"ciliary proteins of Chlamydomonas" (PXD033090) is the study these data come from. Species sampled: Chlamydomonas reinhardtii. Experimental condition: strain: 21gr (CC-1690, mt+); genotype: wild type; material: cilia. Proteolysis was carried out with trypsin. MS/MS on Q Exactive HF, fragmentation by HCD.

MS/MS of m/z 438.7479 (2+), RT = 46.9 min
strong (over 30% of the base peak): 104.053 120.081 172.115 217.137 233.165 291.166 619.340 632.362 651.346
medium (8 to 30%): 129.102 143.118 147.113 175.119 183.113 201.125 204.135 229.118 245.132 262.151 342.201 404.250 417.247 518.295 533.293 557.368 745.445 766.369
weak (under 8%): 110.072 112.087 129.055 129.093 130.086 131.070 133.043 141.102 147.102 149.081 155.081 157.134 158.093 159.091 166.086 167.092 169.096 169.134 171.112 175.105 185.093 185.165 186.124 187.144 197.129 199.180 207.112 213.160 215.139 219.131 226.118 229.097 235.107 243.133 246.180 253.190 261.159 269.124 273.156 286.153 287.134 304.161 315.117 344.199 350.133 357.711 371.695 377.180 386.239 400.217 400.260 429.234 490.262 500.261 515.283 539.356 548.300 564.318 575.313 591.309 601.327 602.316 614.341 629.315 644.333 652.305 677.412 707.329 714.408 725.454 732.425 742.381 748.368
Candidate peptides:
#1 MLVELSGK 99%
Chemical formula: C38H69N9O12S
Calculated mass: 875.4786 Da
Mass error: +3.0 ppm
Cleavages seen: 7 of 7
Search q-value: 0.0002
From protein: AAA+ ATPase domain-containing protein (CHLRE_14g627576v5, A0A2K3CYE9)
Organism: Chlamydomonas reinhardtii
Precursor neutral mass: 875.481 Da
Residues the ladder does not order: none
Assigned peaks: imm M = 104.05, y1-H2O = 129.10, y1-NH3 = 130.09, y1 = 147.11, y2-H2O = 186.12, y2 = 204.14, a2 = 217.14, b2 = 245.13, y3-H2O = 273.16, y3 = 291.17, internal LVE = 342.20, b3 = 344.20, y4-H2O = 386.24, y4 = 404.25, internal VELS = 429.23, y5-H2O = 515.28, y5 = 533.29, y6 = 632.36, y7 = 745.45